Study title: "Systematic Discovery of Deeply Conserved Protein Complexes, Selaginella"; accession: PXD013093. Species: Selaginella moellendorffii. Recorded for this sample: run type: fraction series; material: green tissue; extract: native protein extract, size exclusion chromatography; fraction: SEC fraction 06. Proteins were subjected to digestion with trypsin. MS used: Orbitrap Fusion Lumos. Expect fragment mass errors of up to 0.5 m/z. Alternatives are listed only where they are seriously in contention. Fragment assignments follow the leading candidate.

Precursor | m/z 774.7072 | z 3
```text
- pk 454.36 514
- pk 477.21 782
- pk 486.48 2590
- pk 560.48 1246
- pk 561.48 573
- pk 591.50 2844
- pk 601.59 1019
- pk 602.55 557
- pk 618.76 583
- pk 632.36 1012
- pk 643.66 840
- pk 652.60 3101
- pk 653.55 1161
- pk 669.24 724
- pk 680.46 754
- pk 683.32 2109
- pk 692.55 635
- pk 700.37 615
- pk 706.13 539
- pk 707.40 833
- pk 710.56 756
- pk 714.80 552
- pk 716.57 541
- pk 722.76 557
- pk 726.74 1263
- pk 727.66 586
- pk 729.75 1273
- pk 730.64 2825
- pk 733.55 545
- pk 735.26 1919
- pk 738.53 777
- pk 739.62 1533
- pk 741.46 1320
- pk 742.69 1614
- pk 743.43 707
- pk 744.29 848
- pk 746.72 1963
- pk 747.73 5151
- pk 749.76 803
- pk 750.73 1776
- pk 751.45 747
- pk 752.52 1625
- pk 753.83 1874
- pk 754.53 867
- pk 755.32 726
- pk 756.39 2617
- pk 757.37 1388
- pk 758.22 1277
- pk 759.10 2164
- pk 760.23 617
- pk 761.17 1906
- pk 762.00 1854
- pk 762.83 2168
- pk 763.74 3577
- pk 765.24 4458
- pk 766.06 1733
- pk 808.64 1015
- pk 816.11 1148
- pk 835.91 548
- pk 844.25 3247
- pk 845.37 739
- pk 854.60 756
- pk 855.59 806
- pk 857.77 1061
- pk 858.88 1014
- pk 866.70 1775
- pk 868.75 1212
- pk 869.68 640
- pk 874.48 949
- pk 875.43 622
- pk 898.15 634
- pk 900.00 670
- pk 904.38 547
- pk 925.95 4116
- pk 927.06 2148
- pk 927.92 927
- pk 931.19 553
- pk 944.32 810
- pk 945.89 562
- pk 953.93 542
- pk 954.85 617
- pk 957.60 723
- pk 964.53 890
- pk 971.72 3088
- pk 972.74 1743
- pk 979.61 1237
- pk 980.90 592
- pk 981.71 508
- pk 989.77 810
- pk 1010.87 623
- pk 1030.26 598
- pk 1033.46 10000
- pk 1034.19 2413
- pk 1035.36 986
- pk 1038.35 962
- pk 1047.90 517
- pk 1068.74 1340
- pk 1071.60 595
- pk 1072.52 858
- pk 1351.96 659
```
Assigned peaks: 591.50 y5 | 874.48 y8 +PAD | 971.72 y9 +P | 643.66 y12²⁺ +EGK | 729.75 y14²⁺ +TA | 808.64 y16²⁺ +AS | 844.25 y17²⁺ +A | 925.95 y18²⁺ +Y | 989.77 y19²⁺ +Q | 1033.46 y20²⁺ +S | 1068.74 y21²⁺ +A | 707.40 b6 | 866.70 b17²⁺ | 875.43 y8 iso1 | 972.74 y9 iso1
Leading candidate: WASQYAASTAEGKPPADPSM[+15.9949]LK, near certain, 99%
Modified residues: oxidation on M20
Molecular formula: C102H156N26O34S
Mass error: -0.0 ppm
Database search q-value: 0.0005
Organism: Selaginella moellendorffii
Precursor neutral mass: 2321.100 Da
Order not fixed by the main ion series: A7-S8, T9-A10, E11-K13, P15-D17, P18-K22